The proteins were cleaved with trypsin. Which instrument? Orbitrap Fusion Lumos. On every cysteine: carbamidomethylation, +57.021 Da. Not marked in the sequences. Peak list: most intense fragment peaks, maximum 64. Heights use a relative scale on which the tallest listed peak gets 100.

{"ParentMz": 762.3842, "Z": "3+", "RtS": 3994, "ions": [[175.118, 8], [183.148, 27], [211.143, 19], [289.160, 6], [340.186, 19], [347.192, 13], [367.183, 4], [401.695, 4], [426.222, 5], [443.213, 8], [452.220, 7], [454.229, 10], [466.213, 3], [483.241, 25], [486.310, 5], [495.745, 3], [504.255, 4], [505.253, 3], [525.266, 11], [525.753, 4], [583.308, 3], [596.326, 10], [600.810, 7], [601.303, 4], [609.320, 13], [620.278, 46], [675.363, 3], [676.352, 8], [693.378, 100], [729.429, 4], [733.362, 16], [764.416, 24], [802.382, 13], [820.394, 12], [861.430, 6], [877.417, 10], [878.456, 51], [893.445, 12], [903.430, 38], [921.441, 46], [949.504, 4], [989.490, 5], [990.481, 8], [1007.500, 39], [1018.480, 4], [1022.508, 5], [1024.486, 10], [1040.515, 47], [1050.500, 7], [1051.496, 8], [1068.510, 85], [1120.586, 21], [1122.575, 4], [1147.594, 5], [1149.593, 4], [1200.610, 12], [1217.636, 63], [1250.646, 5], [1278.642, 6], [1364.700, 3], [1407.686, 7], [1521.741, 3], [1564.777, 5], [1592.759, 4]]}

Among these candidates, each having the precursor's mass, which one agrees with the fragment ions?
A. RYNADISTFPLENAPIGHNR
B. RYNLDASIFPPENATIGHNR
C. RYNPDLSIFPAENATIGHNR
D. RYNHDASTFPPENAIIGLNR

The answer is A. b and y ions matched to peaks: 26 for A, 8 for B, 5 for C and 2 for D.

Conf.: confident
Annotated peaks: 175.12 is y1, 183.15 is internal PL-CO, 211.14 is internal PL, 289.16 is y2, 340.19 is internal PLE, 347.19 is y6^2, 367.18 is b6^2, 401.70 is b7-H2O^2, 426.22 is y3, 452.22 is b8-H2O^2, 454.23 is internal PLEN, 466.21 is y4-NH3, 483.24 is y4, 495.75 is y9-NH3^2, 504.26 is y9^2, 505.25 is b4, 525.27 is internal PLENA, 525.75 is b9-H2O^2, 596.33 is y5, 600.81 is y11-NH3^2, 609.32 is y11^2, 620.28 is b5, 676.35 is y6-NH3, 693.38 is y6, 733.36 is b6, 764.42 is y7, 802.38 is b7-H2O, 820.39 is b7, 861.43 is y8-NH3, 878.46 is y8, 893.45 is b16-NH3^2, 903.43 is b8-H2O, 921.44 is b8, 989.49 is y9-H2O, 990.48 is y9-NH3, 1007.50 is y9, 1040.52 is a9, 1050.50 is b9-H2O, 1051.50 is b9-H2O 13C, 1068.51 is b9, 1120.59 is y10, 1200.61 is y11-NH3, 1217.64 is y11, 1250.65 is a11, 1278.64 is b11, 1364.70 is y12, 1407.69 is b12, 1521.74 is b13, 1564.78 is a14, 1592.76 is b14